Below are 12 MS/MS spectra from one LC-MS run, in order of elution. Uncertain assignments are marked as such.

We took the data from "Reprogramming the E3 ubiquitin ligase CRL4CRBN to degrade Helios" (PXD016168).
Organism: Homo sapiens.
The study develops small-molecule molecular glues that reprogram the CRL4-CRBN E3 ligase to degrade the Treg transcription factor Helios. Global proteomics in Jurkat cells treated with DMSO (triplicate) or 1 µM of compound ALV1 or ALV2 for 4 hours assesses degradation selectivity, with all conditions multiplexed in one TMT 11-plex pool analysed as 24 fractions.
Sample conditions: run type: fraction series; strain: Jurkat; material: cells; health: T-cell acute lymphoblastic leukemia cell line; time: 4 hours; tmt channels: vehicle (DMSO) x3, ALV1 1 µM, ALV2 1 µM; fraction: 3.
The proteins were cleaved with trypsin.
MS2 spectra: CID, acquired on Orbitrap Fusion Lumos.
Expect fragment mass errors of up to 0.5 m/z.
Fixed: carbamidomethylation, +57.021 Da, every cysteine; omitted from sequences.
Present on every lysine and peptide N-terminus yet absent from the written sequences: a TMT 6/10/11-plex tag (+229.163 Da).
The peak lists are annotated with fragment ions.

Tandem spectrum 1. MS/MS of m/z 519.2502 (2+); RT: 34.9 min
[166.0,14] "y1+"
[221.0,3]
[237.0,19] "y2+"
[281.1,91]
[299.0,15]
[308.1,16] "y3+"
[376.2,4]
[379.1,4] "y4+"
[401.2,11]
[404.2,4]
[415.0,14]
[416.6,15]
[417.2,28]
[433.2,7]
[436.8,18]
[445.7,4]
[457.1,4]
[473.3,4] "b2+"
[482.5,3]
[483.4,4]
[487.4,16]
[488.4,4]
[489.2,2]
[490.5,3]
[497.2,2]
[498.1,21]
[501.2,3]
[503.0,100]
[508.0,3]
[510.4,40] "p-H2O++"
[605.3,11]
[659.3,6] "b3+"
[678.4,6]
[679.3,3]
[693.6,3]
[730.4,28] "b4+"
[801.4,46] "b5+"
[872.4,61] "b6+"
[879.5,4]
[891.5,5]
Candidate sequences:
- DQWAAAM(ox) - 0.99
Modified residues: oxidation on M7; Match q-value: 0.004; Taxon: Homo sapiens; Precursor neutral mass: 1036.486 Da

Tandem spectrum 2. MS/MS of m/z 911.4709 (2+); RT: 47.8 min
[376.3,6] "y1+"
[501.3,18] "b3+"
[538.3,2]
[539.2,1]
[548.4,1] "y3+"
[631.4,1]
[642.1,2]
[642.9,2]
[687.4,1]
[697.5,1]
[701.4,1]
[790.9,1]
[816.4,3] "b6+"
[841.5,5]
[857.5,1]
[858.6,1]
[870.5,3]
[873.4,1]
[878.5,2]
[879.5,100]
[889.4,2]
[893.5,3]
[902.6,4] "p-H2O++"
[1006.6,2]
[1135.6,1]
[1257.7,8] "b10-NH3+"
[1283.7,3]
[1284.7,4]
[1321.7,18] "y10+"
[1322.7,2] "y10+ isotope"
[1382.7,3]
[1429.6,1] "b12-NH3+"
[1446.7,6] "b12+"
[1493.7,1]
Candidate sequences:
- VGN(deam)GEETPM(ox)IGDK - 0.98
Modified residues: deamidation on N3 and oxidation on M9; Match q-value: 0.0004; Taxon: Homo sapiens; Precursor neutral mass: 1820.927 Da

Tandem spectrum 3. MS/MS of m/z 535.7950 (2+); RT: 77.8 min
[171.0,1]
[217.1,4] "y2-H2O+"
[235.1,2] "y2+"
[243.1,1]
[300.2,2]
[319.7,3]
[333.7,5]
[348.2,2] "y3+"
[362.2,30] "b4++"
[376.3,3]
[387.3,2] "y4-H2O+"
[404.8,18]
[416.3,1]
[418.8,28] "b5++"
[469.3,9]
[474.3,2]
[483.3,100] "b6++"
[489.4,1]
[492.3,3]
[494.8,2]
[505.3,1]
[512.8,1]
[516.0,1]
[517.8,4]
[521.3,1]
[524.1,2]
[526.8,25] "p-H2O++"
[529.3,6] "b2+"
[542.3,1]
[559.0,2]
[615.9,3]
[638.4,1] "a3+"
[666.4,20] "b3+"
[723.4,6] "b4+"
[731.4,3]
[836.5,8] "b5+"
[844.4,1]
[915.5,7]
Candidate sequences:
- WLHGLES - 0.99
Modified residues: only the fixed ones; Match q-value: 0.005; Taxon: Homo sapiens; Precursor neutral mass: 1069.575 Da

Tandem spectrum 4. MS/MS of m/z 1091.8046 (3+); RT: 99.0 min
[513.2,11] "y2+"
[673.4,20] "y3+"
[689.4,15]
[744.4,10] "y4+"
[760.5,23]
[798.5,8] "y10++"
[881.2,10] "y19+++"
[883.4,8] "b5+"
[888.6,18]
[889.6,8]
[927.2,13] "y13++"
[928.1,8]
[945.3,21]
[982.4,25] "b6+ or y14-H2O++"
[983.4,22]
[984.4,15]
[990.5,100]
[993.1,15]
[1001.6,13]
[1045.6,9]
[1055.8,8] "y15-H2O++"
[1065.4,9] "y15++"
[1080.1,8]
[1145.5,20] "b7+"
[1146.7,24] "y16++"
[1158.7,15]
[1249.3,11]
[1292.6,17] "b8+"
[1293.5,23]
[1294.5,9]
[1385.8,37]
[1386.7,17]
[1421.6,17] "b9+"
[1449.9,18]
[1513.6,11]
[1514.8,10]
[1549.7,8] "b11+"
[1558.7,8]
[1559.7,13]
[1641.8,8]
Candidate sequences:
- ECNSYVYFQ(deam)GAECEECCLACHK - 0.55
- ECNSYVYFQGAECEECCLACHK with an M+1 precursor - 0.40
Deamidation and a 13C precursor both add about 1 Da.
Taxon: Homo sapiens; Precursor neutral mass: 3272.392 Da

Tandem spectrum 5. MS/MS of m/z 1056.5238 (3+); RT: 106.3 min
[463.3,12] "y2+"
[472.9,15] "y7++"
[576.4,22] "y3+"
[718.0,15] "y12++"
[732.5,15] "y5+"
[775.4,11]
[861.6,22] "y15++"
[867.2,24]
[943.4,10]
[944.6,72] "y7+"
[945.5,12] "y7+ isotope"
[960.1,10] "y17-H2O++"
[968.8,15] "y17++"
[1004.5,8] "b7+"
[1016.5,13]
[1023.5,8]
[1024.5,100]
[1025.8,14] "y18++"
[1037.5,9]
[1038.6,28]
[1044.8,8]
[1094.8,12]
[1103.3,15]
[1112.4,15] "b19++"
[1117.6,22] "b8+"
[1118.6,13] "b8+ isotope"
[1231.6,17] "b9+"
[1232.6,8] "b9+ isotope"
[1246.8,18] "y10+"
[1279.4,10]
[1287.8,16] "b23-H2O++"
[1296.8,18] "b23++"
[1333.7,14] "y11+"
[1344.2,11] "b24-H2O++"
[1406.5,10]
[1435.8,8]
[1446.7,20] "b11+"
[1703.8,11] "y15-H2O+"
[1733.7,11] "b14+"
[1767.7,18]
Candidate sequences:
- VDSEENTLNSQTN(deam)ATSGMNPDGVLSK - 0.35
- VDSEENTLNSQTNATSGMNPDGVLSK with an M+1 precursor - 0.20
- VDSEENTLN(deam)SQTNATSGMNPDGVLSK - 0.15
- VDSEENTLNSQTNATSGMN(deam)PDGVLSK - 0.10
Precursor neutral mass: 3166.550 Da

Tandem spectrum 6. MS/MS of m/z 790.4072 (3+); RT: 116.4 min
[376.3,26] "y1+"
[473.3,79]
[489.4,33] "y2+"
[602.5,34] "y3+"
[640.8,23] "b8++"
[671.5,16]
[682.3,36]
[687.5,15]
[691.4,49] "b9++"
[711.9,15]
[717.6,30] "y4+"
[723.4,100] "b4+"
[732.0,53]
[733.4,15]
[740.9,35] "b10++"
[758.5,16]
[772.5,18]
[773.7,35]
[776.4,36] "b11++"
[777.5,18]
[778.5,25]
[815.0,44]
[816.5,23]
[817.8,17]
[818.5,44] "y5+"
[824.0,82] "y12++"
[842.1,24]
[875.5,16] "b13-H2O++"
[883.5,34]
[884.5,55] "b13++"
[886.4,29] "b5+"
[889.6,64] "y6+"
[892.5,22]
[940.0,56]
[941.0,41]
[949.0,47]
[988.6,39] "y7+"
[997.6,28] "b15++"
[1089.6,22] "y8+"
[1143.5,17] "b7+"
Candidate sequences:
- CFADYPCHTVATDILK - 0.99
Modified residues: only the fixed ones; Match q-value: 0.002; Taxon: Homo sapiens; Precursor neutral mass: 2368.200 Da

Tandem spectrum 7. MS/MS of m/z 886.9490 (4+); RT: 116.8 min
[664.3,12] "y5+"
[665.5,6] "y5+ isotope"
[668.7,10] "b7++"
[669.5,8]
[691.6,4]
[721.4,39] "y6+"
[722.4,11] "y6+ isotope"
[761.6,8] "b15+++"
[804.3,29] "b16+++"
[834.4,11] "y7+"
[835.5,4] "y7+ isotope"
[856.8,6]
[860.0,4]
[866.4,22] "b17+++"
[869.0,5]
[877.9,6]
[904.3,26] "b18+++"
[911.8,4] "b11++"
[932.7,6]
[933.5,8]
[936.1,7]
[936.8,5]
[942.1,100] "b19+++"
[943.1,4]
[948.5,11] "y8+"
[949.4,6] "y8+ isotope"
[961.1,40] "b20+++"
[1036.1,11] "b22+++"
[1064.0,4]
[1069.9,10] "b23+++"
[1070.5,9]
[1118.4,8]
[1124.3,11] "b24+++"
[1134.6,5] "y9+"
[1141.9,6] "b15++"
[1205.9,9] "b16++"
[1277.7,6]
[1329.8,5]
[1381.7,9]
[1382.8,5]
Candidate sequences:
- WKPEHSLPPYQEDTDQWNLGPQTYR with an M+1 precursor - 0.90
Modified residues: only the fixed ones; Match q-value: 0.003; Taxon: Homo sapiens; Precursor neutral mass: 3543.767 Da (M+1 peak)

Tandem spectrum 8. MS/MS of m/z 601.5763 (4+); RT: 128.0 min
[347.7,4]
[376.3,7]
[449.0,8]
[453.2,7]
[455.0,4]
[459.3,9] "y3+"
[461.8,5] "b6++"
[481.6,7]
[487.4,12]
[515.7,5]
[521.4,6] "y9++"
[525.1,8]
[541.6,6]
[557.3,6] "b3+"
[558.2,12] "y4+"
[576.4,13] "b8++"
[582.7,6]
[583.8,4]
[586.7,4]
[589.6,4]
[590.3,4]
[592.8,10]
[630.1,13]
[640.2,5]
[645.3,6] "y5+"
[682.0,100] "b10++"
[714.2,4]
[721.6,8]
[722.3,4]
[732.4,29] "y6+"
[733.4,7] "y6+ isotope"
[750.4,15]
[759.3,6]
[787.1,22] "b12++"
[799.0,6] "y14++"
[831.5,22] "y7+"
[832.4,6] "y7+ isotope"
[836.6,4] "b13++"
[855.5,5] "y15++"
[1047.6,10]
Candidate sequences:
- VMPHLDQTPNPLVSSVFHR - 0.99
Modified residues: only the fixed ones; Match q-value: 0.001; Taxon: Homo sapiens; Precursor neutral mass: 2402.276 Da

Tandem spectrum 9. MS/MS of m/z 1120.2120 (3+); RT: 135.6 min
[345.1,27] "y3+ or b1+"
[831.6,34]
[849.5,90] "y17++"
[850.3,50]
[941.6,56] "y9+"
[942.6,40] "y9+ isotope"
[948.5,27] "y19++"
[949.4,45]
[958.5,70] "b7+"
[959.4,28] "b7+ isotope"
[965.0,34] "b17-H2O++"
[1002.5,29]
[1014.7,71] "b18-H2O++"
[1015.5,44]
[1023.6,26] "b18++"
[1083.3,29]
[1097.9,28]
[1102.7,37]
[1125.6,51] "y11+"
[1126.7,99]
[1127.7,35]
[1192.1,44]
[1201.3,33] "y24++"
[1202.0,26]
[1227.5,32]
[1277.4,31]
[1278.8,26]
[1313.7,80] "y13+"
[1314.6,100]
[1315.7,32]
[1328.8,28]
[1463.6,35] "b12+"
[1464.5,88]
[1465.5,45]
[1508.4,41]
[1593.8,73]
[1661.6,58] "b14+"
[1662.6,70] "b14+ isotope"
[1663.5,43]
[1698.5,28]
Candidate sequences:
- DPSSNDIN(deam)GGM(ox)EPTPSTVSTPSPSADLLGLR - 0.40
- DPSSN(deam)DINGGM(ox)EPTPSTVSTPSPSADLLGLR - 0.10
The fragments leave the site open.
Precursor neutral mass: 3357.614 Da

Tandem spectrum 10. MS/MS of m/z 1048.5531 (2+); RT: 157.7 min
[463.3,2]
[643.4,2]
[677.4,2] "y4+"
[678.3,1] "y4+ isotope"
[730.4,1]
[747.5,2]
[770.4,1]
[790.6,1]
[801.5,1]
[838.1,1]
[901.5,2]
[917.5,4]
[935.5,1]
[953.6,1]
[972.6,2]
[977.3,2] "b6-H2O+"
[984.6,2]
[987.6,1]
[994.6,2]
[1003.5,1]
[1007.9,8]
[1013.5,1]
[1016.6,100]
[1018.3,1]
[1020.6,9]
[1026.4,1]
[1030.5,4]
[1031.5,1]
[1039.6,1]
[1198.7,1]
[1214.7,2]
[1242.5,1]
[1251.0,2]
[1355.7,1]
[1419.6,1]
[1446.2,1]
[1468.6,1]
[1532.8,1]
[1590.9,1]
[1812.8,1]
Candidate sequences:
- M(ox)ENFNNFYILTSK with an M+1 precursor - 0.55
- M(ox)ENFN(deam)NFYILTSK - 0.15
- M(ox)EN(deam)FNNFYILTSK - 0.15
Deamidation and a 13C precursor both add about 1 Da.
Taxon: Homo sapiens; Precursor neutral mass: 2095.092 Da (M+1 peak)

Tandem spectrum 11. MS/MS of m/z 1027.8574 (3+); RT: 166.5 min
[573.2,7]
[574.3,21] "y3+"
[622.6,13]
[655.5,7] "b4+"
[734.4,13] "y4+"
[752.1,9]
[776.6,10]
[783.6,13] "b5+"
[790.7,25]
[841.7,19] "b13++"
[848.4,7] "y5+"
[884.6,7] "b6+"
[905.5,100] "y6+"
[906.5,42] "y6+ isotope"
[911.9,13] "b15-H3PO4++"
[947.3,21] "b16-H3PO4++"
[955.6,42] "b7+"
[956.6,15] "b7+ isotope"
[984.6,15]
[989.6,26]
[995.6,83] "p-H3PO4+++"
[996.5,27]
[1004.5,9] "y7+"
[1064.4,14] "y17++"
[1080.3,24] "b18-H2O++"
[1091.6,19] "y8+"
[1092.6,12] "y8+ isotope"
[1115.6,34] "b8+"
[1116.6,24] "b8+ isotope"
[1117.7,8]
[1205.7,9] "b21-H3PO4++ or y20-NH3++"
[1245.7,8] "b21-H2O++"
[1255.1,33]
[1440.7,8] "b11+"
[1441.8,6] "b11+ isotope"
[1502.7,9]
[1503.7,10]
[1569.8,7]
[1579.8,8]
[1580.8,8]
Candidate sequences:
- IQALQTACPDLQLS(ph)AASVGNCPTK - 0.90
Modified residues: phosphorylation on S14; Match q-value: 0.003; Taxon: Homo sapiens; Precursor neutral mass: 3080.550 Da

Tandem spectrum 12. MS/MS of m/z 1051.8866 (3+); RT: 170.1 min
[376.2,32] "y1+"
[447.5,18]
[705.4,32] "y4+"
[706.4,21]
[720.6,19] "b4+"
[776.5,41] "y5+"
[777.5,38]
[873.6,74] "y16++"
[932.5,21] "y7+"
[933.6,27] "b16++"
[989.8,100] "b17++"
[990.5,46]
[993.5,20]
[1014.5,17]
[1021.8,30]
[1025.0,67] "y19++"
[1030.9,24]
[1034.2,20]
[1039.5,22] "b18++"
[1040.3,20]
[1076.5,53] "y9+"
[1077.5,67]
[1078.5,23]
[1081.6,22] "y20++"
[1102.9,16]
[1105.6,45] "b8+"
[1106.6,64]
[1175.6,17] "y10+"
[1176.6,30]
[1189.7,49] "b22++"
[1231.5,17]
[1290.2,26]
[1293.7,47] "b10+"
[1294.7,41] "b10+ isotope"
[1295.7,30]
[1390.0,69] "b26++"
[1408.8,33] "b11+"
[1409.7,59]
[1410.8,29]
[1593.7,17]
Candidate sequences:
- TIYISGQIGMDPSSGQ(deam)LVSGGVAEEAK - 0.70
- TIYISGQ(deam)IGMDPSSGQLVSGGVAEEAK - 0.15
The fragments leave the site open.
Taxon: Homo sapiens; Precursor neutral mass: 3152.638 Da